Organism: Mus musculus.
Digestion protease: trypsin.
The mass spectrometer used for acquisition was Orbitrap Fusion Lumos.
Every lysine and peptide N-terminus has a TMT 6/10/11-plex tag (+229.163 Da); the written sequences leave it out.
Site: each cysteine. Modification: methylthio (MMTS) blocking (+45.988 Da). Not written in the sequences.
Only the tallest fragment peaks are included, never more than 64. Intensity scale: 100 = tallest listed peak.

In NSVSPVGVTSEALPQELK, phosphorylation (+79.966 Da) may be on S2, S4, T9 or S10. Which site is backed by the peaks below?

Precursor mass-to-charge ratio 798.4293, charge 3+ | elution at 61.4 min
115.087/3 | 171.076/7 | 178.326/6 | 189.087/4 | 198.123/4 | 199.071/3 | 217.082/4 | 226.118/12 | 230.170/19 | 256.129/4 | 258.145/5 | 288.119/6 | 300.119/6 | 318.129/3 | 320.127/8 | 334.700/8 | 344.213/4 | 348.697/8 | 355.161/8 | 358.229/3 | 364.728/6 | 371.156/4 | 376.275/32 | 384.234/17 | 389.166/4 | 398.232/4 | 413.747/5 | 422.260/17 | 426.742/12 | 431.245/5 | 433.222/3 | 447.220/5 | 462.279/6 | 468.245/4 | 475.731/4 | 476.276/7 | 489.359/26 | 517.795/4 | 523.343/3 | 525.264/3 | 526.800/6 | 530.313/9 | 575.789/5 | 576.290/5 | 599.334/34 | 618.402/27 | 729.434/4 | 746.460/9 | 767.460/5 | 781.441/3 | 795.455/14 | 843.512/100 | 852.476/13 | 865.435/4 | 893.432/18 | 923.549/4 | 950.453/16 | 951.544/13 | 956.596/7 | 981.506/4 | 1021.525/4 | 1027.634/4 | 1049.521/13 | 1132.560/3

The site turns out to be S4: NSVS[Phospho]PVGVTSEALPQELK. Ion evidence (b2 at 431.245 and b3 at 530.313) fits S4, not S2. When tested against b6 at 893.432, b7 at 950.453 and b8 at 1049.521, the placement at S4 holds and the placement at T9 does not. Putting the modification on S4 matches b6 at 893.432, b7 at 950.453 and b8 at 1049.521; putting it on S10 does not.

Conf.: near certain
Fragment annotation:
mz,ion
171.08,internal-TS-H2O
189.09,internal-TS
198.12,internal-PQ-CO
199.07,internal-SE-H2O
217.08,internal-SE
226.12,internal-PQ
230.17,intact tag
258.15,internal-GVT
288.12,internal-SEA
300.12,internal-TSE-H2O
318.13,internal-TSE
344.21,b1
355.16,internal-PQE
364.73,y4-H2O 2+
376.28,y1
389.17,internal-TSEA
413.75,y5-NH3 2+
422.26,y5 2+
431.25,b2
468.25,internal-LPQE
489.36,y2
530.31,b3
599.33,b4-H3PO4
618.40,y3
729.43,y4-NH3
746.46,y4
795.46,b6-H3PO4
843.51,y5
852.48,b7-H3PO4
865.44,a6
893.43,b6
950.45,b7
951.54,b8-H3PO4
956.60,y6
1021.53,a8
1027.63,y7
1049.52,b8
1132.56,b9-H2O